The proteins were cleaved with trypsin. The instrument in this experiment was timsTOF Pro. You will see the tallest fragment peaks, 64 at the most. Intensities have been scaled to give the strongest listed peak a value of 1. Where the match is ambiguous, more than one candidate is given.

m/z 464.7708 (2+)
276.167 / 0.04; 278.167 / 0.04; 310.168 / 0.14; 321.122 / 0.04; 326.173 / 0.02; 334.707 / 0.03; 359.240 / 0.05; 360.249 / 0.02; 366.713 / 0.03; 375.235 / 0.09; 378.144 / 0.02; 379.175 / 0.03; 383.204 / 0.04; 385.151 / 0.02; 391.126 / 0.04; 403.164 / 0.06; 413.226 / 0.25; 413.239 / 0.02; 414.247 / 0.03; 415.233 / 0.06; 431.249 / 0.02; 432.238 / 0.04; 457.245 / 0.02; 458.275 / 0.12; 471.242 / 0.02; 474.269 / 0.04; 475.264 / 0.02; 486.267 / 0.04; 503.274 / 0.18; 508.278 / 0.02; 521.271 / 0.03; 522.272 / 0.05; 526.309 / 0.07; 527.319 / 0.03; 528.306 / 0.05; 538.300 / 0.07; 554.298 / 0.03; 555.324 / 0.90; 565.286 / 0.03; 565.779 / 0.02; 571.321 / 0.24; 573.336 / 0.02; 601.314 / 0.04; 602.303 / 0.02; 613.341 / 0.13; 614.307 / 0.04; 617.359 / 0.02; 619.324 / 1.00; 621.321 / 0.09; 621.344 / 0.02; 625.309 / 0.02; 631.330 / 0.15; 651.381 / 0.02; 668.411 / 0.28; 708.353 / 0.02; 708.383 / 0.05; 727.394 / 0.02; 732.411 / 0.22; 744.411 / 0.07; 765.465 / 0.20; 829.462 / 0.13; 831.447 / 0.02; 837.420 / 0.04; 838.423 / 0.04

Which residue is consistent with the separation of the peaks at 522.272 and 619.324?
The gap comes to 97.052. The residue that fits is proline (P), residue mass 97.053.

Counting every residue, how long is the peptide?
It has 8 residues.

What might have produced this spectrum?
1. VPLPM[+15.9949]TVR (98%)

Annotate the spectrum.
375.235 -> y3+ | 522.272 -> y4+ | 619.324 -> y5+ | 310.168 -> y5++ | 732.411 -> y6+ | 366.713 -> y6++ | 829.462 -> y7+ | 415.233 -> y7++ | 554.298 -> b5+ | 458.275 -> y4-CH4SO+ | 555.324 -> y5-CH4SO+ | 601.314 -> y5-H2O+ | 602.303 -> y5-NH3+ | 278.167 -> y5-CH4SO++ | 668.411 -> y6-CH4SO+ | 334.707 -> y6-CH4SO++ | 765.465 -> y7-CH4SO+ | 526.309 -> a5+

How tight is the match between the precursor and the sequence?
Against the calculated m/z of 464.7679, the error is +6.3 ppm.

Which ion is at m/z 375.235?
At m/z 375.235: y3+, corresponding to the last 3 residues (TVR), charge 1+.